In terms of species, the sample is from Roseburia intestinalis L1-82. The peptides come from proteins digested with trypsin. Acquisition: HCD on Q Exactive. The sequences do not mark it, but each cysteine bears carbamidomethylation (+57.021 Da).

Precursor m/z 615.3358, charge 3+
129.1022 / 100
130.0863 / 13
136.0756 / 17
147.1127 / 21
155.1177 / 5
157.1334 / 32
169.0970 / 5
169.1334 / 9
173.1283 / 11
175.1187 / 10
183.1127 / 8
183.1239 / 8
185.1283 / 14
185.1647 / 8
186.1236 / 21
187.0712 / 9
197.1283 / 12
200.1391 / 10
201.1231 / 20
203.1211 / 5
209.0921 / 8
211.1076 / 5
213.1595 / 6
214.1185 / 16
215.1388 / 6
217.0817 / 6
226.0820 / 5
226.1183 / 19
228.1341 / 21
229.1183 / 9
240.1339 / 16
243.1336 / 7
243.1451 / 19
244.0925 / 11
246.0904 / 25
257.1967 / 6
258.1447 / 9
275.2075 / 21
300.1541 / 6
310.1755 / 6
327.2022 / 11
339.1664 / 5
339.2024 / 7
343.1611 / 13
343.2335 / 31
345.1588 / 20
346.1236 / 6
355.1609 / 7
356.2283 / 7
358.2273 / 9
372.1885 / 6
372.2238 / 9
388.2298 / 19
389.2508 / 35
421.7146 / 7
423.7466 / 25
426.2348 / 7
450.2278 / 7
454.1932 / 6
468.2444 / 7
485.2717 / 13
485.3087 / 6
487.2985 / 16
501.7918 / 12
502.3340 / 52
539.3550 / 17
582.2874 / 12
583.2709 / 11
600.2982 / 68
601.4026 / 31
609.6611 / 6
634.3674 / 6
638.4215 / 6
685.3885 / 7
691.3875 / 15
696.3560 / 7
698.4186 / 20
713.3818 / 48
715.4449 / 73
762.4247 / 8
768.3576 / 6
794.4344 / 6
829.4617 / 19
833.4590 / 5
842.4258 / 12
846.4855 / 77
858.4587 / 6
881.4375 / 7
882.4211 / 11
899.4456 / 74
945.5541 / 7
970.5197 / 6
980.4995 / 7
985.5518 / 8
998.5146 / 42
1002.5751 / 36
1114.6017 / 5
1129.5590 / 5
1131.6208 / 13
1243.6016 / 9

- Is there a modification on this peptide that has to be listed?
  No, nothing to report.

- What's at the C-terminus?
  Lysine, i.e. K.

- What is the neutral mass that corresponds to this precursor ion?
  1842.986 Da; that is (m/z − 1.00728) times 3.

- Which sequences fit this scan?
  KENLDIEGVMNVLNKK
Assignment confidence: near certain

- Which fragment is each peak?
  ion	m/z
y1	147.1127
y2	275.2075
y3	389.2508
y4	502.3340
y5	601.4026
y6	715.4449
y6^2+	358.2273
y7	846.4855
y7^2+	423.7466
y8	945.5541
y9	1002.5751
y9^2+	501.7918
y10	1131.6208
y15^2+	858.4587
b2	258.1447
b3	372.1885
b4	485.2717
b5	600.2982
b6	713.3818
b7	842.4258
b7^2+	421.7146
b8	899.4456
b8^2+	450.2278
b9	998.5146
b10	1129.5590
b11	1243.6016
y1-18	129.1022
y1-17	130.0863
y2-18	257.1967
y3-17	372.2238
y4-17	485.3087
y6-17	698.4186
y7-17	829.4617
y9-17	985.5518
y10-17	1114.6017
b2-18	240.1339
b3-17	355.1609
b4-17	468.2444
b5-18	582.2874
b5-17	583.2709
b6-17	696.3560
b8-18	881.4375
b8-17	882.4211
b9-18	980.4995
a6	685.3885
a9	970.5197
p-17^3+	609.6611
internal VL-28	185.1647
internal NV-28	186.1236
internal EG	187.0712
internal NL-28	200.1391
internal LD-28	201.1231
internal VL	213.1595
internal NV	214.1185
internal IE-28	215.1388
internal EN-18	226.0820
internal NL	228.1341
internal LD	229.1183
internal IE	243.1336
internal NK	243.1451
internal EN	244.0925
internal MN	246.0904
internal IEG	300.1541
internal NVL	327.2022
internal NLD	343.1611
internal VMN	345.1588
internal LNK	356.2283